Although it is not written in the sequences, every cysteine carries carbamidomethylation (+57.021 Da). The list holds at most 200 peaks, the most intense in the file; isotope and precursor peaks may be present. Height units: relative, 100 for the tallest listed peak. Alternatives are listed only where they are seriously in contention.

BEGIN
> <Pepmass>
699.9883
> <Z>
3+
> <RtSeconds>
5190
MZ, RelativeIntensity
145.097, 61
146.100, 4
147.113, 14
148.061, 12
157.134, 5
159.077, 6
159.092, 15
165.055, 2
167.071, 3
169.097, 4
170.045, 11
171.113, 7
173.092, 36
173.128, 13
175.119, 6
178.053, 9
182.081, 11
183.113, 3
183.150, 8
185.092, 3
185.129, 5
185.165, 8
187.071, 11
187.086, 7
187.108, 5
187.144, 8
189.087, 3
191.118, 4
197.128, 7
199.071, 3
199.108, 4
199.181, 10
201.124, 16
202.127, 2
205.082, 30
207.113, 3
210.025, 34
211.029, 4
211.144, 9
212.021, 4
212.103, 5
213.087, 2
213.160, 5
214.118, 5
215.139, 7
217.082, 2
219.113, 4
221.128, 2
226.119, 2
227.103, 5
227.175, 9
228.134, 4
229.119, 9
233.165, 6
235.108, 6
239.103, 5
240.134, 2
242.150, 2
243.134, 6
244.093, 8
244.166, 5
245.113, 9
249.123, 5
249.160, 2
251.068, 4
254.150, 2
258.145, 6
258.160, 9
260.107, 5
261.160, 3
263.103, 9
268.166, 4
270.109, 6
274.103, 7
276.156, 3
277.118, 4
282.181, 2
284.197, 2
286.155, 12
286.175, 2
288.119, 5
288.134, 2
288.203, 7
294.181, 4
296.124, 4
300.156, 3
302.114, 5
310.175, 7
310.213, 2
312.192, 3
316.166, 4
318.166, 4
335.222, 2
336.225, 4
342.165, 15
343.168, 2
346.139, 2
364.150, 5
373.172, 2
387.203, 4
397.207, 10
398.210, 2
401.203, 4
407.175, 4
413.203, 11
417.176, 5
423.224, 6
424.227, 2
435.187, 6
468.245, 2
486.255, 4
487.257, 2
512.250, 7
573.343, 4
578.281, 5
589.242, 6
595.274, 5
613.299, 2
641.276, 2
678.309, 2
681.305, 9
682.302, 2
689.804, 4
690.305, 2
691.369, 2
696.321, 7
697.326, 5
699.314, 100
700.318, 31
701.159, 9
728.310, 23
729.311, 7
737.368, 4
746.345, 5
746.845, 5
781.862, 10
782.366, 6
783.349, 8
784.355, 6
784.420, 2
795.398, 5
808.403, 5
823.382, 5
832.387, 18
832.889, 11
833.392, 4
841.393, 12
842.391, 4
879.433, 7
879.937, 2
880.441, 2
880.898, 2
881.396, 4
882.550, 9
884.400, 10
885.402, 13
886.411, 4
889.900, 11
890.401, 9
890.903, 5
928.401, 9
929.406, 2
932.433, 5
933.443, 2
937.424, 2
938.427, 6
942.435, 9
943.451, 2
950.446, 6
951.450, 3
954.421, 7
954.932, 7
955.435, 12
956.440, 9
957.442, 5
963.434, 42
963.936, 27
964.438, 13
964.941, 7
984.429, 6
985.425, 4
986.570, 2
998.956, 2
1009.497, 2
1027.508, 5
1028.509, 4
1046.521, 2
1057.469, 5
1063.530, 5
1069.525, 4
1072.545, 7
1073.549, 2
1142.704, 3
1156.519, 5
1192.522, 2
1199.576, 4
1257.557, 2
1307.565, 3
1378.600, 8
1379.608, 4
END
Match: TAFDTAIADLDTLSEDSYK with a sodium ion in place of a proton (+21.982 Da); the site is not settled, 90%
Source protein: 14-3-3 domain-containing protein (PLOB_00047454, A0ABN8PS27); Residues: 209-227; Precursor neutral mass: 2096.943 Da
Peak labels:
a2: 145.097
a2 isotope: 146.100
y1: 147.113
b2: 173.092
y3++: 199.108
int TAI-H2O: 268.166
int DTA-H2O: 270.109
int TAI: 286.175
int DTA: 288.119
y2: 310.175
int FDT-H2O: 346.139
int FDT: 364.150
y3: 397.207
y3 isotope: 398.210
int DTAI: 401.203
b4-H2O: 417.176
b4: 435.187
y5: 641.276
y12++: 689.804
y12++ isotope: 690.305
y6: 728.310
y6 isotope: 729.311
y13++: 746.345
y13++ isotope: 746.845
y14++: 781.862
y14++ isotope: 782.366
y7-H2O: 823.382
y15++: 832.387
y15++ isotope: 832.889
y15++ 2nd isotope: 833.392
y7: 841.393
y7 isotope: 842.391
y16-H2O++: 880.898
y16-H2O++ isotope: 881.396
y16++: 889.900
y16++ isotope: 890.401
y16++ 2nd isotope: 890.903
b9: 928.401
b9 isotope: 929.406
y8: 942.435
y17-H2O++: 954.421
y17++: 963.434
y17++ isotope: 963.936
y17++ 2nd isotope: 964.438
y17++ 3rd isotope: 964.941
y18++: 998.956
y9: 1057.469
b11: 1156.519
b12: 1257.557
y11: 1307.565
y12: 1378.600
y12 isotope: 1379.608

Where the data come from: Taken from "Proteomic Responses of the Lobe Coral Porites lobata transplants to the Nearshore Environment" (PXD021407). Taxonomy: Porites lobata. Digestion protease: trypsin. Mass spectrometer: Q Exactive. Fragmentation method: HCD.